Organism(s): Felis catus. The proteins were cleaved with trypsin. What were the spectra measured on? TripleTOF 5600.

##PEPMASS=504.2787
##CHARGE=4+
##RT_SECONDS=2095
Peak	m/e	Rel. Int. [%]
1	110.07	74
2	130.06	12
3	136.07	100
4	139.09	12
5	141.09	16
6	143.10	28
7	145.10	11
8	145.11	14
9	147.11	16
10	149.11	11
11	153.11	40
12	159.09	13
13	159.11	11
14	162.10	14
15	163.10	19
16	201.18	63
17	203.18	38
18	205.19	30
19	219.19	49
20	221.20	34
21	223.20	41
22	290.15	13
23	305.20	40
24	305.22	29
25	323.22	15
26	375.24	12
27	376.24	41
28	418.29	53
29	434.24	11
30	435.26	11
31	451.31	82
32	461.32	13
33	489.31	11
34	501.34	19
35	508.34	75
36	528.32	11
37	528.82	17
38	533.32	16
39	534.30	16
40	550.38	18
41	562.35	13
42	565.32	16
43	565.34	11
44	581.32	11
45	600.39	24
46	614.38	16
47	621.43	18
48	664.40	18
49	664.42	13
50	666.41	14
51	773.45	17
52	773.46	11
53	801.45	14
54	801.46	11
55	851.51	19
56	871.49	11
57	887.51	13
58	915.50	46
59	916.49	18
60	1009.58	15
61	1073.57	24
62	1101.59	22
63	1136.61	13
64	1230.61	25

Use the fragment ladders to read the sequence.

With a charge of 4+, the precursor at m/z 504.2787 amounts to 2013.086 Da as a neutral molecule.

Take water plus a proton (19.018) as the start and read the y series from the C-terminus:
y1 451.31: +432.29 = K(+304.21)
y2 508.34: +57.03 = G
y3 621.43: +113.09 = L/I
Spacing between the final y ion and MH+: 1392.66 = a gap that this step does not resolve

Stepping through the b ions from the N-terminus, beginning from a proton (1.007):
b1 418.29: +417.28 = L/I with the terminal +304.21
b2 565.34: +147.05 = M(+15.99)
b3 664.40: +99.06 = V
b4 801.46: +137.06 = H
b5 915.50: +114.04 = N
b6 1101.59: +186.09 = W

Between the cleavages of b 1101.59 and y 621.43, by the precursor mass: 292.08 = a gap that this step does not resolve

Partial sequence: [+304.2054]-LM[+15.9949]VHNW[gap 292.08]LGK[+304.2054]. Any L could be I.

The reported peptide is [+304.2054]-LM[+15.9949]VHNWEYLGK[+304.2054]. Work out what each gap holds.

292.08 Da is EY, whose residues add up to 292.106.
Whole peptide: calculated 2013.097 Da, measured 2013.086.

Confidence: 99%
Fragment assignments: 110.07 (immonium H) | 136.07 (immonium Y) | 159.09 (immonium W) | 418.29 (b1) | 451.31 (y1) | 501.34 (b2-CH4SO) | 508.34 (y2) | 565.34 (b2) | 621.43 (y3) | 664.40 (b3) | 773.46 (a4) | 801.46 (b4) | 887.51 (a5) | 915.50 (b5) | 1101.59 (b6) | 1230.61 (b7)